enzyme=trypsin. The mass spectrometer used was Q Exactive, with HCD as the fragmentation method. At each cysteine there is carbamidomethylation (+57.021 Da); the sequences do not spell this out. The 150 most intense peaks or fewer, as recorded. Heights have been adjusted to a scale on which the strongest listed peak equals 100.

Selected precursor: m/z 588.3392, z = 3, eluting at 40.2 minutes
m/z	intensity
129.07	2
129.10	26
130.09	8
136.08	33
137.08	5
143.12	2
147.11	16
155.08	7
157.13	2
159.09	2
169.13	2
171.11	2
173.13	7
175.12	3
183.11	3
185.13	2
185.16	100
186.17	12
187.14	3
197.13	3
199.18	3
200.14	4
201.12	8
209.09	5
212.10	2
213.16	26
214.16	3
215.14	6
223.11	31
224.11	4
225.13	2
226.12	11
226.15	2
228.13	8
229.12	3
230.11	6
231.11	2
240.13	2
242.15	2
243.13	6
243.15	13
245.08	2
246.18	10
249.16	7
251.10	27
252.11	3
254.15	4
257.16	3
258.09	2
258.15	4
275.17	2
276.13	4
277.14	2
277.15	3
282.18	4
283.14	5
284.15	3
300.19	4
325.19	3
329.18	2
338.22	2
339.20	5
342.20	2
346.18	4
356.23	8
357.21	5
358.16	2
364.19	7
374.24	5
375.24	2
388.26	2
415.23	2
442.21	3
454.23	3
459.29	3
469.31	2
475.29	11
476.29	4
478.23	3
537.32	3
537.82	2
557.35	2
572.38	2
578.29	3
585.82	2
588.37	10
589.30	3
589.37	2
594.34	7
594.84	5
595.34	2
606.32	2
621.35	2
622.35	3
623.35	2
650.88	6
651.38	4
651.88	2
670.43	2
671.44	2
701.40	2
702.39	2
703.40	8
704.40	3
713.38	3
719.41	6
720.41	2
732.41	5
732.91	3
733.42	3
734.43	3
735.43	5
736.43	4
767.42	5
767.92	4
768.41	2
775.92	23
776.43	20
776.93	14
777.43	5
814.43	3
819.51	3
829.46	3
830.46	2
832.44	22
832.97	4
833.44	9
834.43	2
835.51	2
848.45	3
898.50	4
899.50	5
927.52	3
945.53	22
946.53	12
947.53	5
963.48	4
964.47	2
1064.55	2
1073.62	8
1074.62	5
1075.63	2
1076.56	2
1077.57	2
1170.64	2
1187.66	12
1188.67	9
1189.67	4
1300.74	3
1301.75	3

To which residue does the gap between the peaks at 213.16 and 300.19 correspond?
Gap of 87.03 observed, consistent with residue mass 87.03 for serine (S).

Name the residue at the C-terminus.
Lysine [K].

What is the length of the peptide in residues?
15 amino acid residues.

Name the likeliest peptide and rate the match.
VISYINKIEDITQVK [0.99]

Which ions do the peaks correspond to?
[(129.10, "y1-H2O"), (130.09, "y1-NH3"), (136.08, "Imm-Y"), (137.08, "Imm-Y+i"), (147.11, "y1"), (173.13, "internal IS-CO"), (183.11, "internal IS-H2O"), (185.16, "a2"), (186.17, "a2+i"), (187.14, "internal IT-CO"), (197.13, "internal IT-H2O"), (200.14, "internal IN-CO"), (201.12, "internal IS"), (212.10, "internal TQ-H2O"), (213.16, "b2"), (214.16, "b2+i"), (215.14, "internal IT"), (223.11, "internal SY-CO"), (224.11, "internal SY-CO+i"), (228.13, "internal IN"), (229.12, "internal DI"), (230.11, "internal TQ"), (243.13, "internal IE"), (243.15, "internal NK"), (245.08, "internal ED"), (246.18, "y2"), (249.16, "internal YI-CO"), (251.10, "internal SY"), (252.11, "internal SY+i"), (277.15, "internal YI"), (282.18, "b3-H2O"), (300.19, "b3"), (329.18, "internal TQV"), (346.18, "internal ISY-H2O"), (356.23, "y3-H2O"), (357.21, "y3-NH3"), (358.16, "internal IED"), (364.19, "internal ISY"), (374.24, "y3"), (375.24, "y3+i"), (469.31, "internal INKI"), (475.29, "y4"), (476.29, "y4+i"), (478.23, "internal SYIN"), (537.32, "y9²⁺"), (537.82, "y9²⁺+i"), (585.82, "y10-NH3²⁺"), (594.34, "y10²⁺"), (594.84, "y10²⁺+i"), (595.34, "y10²⁺+2i"), (650.88, "y11²⁺"), (651.38, "y11²⁺+i"), (651.88, "y11²⁺+2i"), (703.40, "y6"), (704.40, "y6+i"), (732.41, "y12²⁺"), (732.91, "y12²⁺+i"), (733.42, "y12²⁺+2i"), (767.42, "y13-NH3²⁺"), (767.92, "y13-NH3²⁺+i"), (768.41, "y13-NH3²⁺+2i"), (775.92, "y13²⁺"), (776.43, "y13²⁺+i"), (776.93, "y13²⁺+2i"), (777.43, "y13²⁺+3i"), (814.43, "y7-H2O"), (832.44, "y7"), (833.44, "y7+i"), (927.52, "y8-H2O"), (945.53, "y8"), (946.53, "y8+i"), (947.53, "y8+2i"), (1073.62, "y9"), (1074.62, "y9+i"), (1075.63, "y9+2i"), (1170.64, "y10-NH3"), (1187.66, "y10"), (1188.67, "y10+i"), (1189.67, "y10+2i"), (1300.74, "y11"), (1301.75, "y11+i")]

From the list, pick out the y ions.
y1, y2, y3, y4, y6, y7, y8, y9, y10, y11, y12 and y13.